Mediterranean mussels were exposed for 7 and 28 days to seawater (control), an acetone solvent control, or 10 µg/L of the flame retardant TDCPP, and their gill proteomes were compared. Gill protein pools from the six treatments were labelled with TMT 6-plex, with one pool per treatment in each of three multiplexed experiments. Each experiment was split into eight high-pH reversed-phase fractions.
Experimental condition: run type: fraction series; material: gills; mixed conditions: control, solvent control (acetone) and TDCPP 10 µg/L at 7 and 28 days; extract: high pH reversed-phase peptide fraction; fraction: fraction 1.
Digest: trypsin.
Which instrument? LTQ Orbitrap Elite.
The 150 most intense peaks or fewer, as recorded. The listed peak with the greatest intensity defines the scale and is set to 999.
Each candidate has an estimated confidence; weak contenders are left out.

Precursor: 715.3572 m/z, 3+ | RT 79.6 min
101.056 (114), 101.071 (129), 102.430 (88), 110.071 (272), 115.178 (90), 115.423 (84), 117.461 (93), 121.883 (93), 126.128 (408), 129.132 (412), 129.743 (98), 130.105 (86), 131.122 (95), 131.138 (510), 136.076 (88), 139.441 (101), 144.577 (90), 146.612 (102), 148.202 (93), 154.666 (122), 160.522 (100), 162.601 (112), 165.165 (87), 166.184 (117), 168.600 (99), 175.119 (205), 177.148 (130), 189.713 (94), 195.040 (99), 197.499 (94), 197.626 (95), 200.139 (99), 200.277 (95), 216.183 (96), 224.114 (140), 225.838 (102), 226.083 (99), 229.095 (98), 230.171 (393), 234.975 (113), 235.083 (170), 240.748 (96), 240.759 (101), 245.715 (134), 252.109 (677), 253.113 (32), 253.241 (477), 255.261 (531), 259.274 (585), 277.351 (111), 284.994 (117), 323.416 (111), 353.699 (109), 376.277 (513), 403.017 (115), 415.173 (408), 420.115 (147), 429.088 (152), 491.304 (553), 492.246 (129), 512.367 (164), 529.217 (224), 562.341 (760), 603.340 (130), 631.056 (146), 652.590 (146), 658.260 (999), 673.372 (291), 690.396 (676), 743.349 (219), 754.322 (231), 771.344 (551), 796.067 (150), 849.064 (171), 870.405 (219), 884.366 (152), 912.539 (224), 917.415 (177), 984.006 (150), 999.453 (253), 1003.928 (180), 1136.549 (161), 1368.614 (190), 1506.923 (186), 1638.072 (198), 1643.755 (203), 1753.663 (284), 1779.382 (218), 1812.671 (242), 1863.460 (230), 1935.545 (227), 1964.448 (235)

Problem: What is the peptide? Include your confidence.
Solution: NHYNEIVENNNLQADK(+229.16)
Match confidence: high
Next best: none

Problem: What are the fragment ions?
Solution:
ion	m/z
immonium Q	101.071
immonium H	110.071
reporter ion	126.128
reporter ion	129.132
reporter ion	131.138
immonium Y	136.076
a2	224.114
whole tag	230.171
b2-NH3	235.083
b2	252.109
b2 isotope	253.113
y1	376.277
b3	415.173
y2	491.304
b4	529.217
y3	562.341
b5	658.260
y4-NH3	673.372
y4	690.396
a6	743.349
b6-NH3	754.322
b6	771.344
b7	870.405
b8	999.453

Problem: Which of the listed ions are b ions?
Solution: b2, b3, b4, b5, b6, b7 and b8.